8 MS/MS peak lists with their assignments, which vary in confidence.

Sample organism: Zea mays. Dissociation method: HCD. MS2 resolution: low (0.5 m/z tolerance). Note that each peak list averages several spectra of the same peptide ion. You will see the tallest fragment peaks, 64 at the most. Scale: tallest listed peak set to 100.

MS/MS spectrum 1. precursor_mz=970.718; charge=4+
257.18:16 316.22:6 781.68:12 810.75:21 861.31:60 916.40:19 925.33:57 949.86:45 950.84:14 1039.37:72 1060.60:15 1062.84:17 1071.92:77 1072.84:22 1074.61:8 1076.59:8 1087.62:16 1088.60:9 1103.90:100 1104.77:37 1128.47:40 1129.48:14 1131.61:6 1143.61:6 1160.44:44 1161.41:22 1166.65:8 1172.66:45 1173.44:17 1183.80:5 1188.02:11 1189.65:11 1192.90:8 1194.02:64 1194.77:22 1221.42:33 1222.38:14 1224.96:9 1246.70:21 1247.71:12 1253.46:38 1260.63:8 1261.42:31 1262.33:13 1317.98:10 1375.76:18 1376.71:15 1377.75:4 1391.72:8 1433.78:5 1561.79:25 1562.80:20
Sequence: VAMATFRPEGWEGEIEDLQTDIFVMNVERPPM(ox)R
Assignment confidence: possible
Alternatives: VAMATFRPEGWEGEIEDLQTDIFVM(ox)NVERPPMR (unlikely)
Interpreted peaks (best match):
ion	m/z
y11	1391.72
y13(2+)	810.75
y14(2+)	861.31
y15(2+)	925.33
y17(2+)	1039.37
y18(2+)	1103.90
y19(2+)	1160.44
y20(2+)	1224.96
y21(2+)	1253.46
y22(2+)	1317.98
y27(3+)	1087.62
y30(3+)	1194.02
y32(3+)	1261.42
b10	1060.60
b11	1246.70
b12	1375.76
b14	1561.79
b14(2+)	781.68
b25(2+)	1433.78
b11 M+1	1247.71
b12 M+1	1376.71
b14 M+1	1562.80

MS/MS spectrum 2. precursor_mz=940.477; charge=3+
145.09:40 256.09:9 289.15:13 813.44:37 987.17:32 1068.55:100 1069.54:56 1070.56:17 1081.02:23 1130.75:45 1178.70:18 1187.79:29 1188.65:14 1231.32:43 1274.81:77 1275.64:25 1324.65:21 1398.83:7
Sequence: TAVSSNTGENSFNLNSKPASPAIATAAAK
Assignment confidence: probable
Interpreted peaks:
ion	m/z
y3	289.15
y9	813.44
y12	1068.55
y20(2+)	987.17
y23(2+)	1130.75
y24(2+)	1187.79
y25(2+)	1231.32
y26(2+)	1274.81
y27(2+)	1324.65
a2	145.09
y13-H2O or y24-H2O(2+)	1178.70
y12 M+1	1069.54

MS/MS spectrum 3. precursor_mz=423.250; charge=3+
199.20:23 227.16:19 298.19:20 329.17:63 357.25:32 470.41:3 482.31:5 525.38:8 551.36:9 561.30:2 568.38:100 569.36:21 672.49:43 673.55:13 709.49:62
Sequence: RN(deam)GVPALIAEVK
Assignment confidence: probable
Interpreted peaks:
ion	m/z
y6	672.49
y9(2+)	470.41
b3	329.17
b5	525.38
b7	709.49
y3-H2O	357.25
y6 M+1	673.55

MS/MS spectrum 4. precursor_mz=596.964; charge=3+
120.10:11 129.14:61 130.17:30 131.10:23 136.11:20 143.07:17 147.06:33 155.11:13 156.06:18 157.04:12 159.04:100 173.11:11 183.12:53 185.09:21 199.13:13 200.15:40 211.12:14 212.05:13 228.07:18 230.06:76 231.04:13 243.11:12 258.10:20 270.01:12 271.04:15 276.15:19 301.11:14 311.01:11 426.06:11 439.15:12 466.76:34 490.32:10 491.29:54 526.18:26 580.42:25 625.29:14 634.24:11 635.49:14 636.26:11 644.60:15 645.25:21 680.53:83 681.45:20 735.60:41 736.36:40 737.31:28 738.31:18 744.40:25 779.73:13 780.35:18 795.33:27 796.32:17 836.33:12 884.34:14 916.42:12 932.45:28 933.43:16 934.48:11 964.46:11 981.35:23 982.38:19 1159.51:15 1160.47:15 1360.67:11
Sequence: TGAAQ(deam)AEGGIHGLVSYEK
Assignment confidence: confident
Interpreted peaks:
ion	m/z
y1	147.06
y2	276.15
y3	439.15
y4	526.18
y5	625.29
y6	738.31
y7	795.33
y8	932.45
y8(2+)	466.76
y11	1159.51
y11(2+)	580.42
y12(2+)	645.25
y13(2+)	680.53
y15(2+)	780.35
b2	159.04
b3	230.06
b4	301.11
b9	744.40
y1-H2O	129.14
y2-H2O	258.10
imm Y	136.11
y7 M+1	796.32
y8 M+1	933.43

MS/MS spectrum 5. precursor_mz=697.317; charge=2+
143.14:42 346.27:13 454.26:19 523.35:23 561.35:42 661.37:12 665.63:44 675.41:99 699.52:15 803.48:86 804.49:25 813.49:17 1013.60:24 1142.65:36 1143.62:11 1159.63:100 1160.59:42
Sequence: SM(ox)ENLQNDLDAK
Assignment confidence: probable
Interpreted peaks:
ion	m/z
y5	561.35
y6	675.41
y7	803.48
y10	1159.63
y9-NH3	1013.60
b3-H2O	346.27
y7 M+1	804.49
y10 M+1	1160.59

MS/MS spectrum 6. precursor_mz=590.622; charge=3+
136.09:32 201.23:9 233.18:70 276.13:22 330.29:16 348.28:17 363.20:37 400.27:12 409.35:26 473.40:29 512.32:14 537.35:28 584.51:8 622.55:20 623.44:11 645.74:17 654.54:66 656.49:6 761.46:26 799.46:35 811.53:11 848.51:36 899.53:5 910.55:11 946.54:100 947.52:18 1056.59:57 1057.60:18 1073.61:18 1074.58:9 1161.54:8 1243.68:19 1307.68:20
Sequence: TTFISM(ox)QPSSQHYVK
Assignment confidence: probable
Interpreted peaks:
ion	m/z
y3	409.35
y6	761.46
y7	848.51
y8(2+)	473.40
y9	1073.61
y9(2+)	537.35
y11	1307.68
y11(2+)	654.54
y5-H2O	656.49
y9-NH3	1056.59
prec-H2O(3+)	584.51
imm Y	136.09
y9-NH3 M+1	1057.60
y9 M+1	1074.58

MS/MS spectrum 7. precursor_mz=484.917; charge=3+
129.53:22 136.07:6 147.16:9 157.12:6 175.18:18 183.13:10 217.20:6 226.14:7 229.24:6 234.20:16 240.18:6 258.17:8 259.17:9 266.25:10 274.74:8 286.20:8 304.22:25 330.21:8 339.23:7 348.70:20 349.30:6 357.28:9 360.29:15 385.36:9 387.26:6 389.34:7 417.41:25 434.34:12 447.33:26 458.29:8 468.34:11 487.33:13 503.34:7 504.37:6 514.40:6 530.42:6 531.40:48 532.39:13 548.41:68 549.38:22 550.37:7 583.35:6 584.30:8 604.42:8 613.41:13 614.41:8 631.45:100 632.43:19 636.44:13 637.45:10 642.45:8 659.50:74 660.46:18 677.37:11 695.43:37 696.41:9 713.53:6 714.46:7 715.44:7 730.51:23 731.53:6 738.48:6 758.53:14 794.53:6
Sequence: RFLNQVM(ox)TSGQR
Assignment confidence: confident
Interpreted peaks:
ion	m/z
y1	175.18
y3	360.29
y4	447.33
y5	548.41
y5(2+)	274.74
y6	695.43
y7	794.53
b2	304.22
b3	417.41
b4	531.40
b4(2+)	266.25
b5	659.50
b5(2+)	330.21
b6	758.53
y5-H2O	530.42
y6-H2O	677.37
b4-NH3	514.40
b5-NH3	642.45
b4 M+1	532.39
y5 M+1	549.38
b5 M+1	660.46
y6 M+1	696.41

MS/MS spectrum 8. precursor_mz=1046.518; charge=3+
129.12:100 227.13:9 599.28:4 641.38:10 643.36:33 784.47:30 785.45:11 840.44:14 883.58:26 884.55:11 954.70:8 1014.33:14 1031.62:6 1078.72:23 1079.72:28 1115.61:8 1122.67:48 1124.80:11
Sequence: SDAKPAAVAAPVPETKS(ph)DAEPAAVAAPAPETK
Assignment confidence: possible
Alternatives: SDAKPAAVAAPVPET(ph)KSDAEPAAVAAPAPETK (unlikely)
Interpreted peaks (best match):
ion	m/z
y8	784.47
y9	883.58
y10	954.70
y12	1122.67
b7	641.38
b12	1078.72
y1-H2O	129.12
prec-H3PO4(3+)	1014.33
y8 M+1	785.45
y9 M+1	884.55